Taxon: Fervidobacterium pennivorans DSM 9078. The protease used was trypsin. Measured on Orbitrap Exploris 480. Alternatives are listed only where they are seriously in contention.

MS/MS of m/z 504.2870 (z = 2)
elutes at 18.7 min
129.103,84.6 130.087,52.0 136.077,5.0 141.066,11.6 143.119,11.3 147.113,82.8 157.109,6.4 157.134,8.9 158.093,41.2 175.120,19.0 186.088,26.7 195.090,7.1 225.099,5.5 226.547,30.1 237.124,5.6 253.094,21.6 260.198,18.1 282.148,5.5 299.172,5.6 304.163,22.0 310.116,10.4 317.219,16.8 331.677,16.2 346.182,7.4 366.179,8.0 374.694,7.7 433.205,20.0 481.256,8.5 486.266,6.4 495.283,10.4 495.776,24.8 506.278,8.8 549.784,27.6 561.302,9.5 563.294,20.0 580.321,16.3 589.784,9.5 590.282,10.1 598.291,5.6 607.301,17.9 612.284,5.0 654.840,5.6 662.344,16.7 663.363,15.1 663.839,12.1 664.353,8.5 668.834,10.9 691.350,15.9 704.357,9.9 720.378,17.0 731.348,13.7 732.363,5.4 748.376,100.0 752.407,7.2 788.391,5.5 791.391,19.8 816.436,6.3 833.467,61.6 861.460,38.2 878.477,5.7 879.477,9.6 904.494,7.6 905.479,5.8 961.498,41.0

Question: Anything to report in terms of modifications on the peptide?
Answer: No, none.

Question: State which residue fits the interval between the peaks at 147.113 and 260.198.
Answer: The gap amounts to 113.085; the matching residue is leucine or isoleucine (L/I) at residue mass 113.084.

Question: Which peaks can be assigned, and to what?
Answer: 129.103 -> y1-H2O | 130.087 -> y1-NH3 | 136.077 -> immonium Y | 147.113 -> y1 | 158.093 -> int(GQ-CO) | 186.088 -> int(GQ) | 260.198 -> y2 | 282.148 -> b5++ | 299.172 -> int(QGL) | 317.219 -> y3 | 346.182 -> b6++ | 366.179 -> b7-NH3++ | 374.694 -> b7++ | 495.283 -> parent-H2O++ | 495.776 -> parent-NH3++ | 506.278 -> b4 | 563.294 -> b5 | 663.363 -> a6 | 691.350 -> b6 | 720.378 -> a7 | 731.348 -> b7-NH3 | 748.376 -> b7 | 833.467 -> a8 | 861.460 -> b8

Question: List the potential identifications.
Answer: RVSYGQGLK - 0.99

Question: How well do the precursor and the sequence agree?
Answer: The calculated value is m/z 504.2853, and the resulting error is +3.4 ppm.

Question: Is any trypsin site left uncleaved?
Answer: The number of missed sites is 1: after R1.

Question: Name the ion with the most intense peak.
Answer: The ion at m/z 748.376 is b7, corresponding to the first 7 residues (RVSYGQG), charge 1+.